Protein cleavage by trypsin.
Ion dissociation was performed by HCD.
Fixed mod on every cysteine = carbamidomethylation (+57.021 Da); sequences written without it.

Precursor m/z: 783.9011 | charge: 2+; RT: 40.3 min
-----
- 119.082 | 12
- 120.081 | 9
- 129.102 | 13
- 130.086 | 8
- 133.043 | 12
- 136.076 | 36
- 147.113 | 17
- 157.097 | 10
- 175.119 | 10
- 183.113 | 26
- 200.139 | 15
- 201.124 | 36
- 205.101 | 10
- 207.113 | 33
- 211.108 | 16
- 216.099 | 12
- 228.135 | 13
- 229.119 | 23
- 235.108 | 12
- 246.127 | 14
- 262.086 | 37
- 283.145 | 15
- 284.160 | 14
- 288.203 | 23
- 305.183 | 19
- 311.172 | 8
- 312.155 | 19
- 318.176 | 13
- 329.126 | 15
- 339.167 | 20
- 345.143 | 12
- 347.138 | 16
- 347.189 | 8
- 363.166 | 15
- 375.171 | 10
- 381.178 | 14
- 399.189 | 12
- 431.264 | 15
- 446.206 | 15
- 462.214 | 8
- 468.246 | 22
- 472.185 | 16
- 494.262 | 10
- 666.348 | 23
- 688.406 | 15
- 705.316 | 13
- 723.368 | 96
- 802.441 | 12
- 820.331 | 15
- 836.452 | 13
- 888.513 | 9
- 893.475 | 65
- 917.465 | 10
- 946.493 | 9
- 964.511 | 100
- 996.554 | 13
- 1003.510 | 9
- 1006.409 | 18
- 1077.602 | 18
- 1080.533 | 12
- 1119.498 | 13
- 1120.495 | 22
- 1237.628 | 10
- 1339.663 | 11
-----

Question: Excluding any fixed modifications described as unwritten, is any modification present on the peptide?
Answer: No modifications to list.

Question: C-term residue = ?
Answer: Lysine, K.

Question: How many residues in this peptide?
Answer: 15 residues in total.

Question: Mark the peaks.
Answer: y1-H2O = 129.102, y1-NH3 = 130.086, C(cam) immonium = 133.043, Y immonium = 136.076, y1 = 147.113, a2 = 201.124, b2-H2O = 211.108, internal GIG = 228.135, b2 = 229.119, internal TC = 262.086, y3 = 305.183, b3-H2O = 312.155, internal TCI = 375.171, internal TCIA = 446.206, y4 = 468.246, b4-H2O = 472.185, y6 = 666.348, y7 = 723.368, y8 = 836.452, y9 = 893.475, y10-H2O = 946.493, y10 = 964.511, y11 = 1077.602, y12 = 1237.628

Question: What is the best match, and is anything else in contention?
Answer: EVTCIAGIGPTYGTK (confident, 99%)